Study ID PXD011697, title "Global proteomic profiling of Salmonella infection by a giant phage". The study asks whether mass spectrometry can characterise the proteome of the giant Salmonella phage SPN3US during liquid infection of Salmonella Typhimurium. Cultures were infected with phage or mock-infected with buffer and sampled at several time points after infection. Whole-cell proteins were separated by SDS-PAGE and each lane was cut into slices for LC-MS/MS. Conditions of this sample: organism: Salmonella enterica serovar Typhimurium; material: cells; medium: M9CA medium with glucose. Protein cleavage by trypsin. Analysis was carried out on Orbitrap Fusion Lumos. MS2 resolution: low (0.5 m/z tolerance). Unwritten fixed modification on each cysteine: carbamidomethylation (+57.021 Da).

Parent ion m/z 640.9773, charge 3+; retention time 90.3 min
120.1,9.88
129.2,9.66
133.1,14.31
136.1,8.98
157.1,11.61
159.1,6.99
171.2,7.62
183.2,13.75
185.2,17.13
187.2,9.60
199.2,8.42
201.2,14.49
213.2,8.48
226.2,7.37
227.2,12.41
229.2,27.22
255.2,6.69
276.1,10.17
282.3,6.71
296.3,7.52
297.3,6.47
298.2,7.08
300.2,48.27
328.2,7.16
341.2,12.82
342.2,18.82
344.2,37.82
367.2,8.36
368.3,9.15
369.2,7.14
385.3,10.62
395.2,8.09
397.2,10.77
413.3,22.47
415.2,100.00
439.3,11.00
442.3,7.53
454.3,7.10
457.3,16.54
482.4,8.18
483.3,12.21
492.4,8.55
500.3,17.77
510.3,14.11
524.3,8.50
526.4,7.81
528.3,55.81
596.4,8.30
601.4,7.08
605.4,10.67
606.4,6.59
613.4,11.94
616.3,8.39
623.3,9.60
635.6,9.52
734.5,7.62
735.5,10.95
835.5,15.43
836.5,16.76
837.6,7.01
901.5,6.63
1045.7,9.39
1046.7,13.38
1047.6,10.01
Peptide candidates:
  DCPQDIM[Oxidation]PLTELFVAR (fairly confident, 90%)
Modified residues: oxidation on M7
Formula: C83H133N21O27S2
Calculated monoisotopic mass: 1919.9121 Da
Share of listed intensity explained: 14%
Cleavages seen: 7 of 15
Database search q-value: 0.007
Residues the ladder does not order: D1-C2, P3-D5, I6-M7, P8-L9, F13-R16
Labelled peaks:
ion	m/z
y_2-NH3	229.2
y_7	835.5
y_1-H2O	157.1
y_5	605.4
b_2	276.1
immonium F	120.1
y_9	1045.7
y_4	492.4
b_5	616.3
y_6	734.5
y_3-NH3	328.2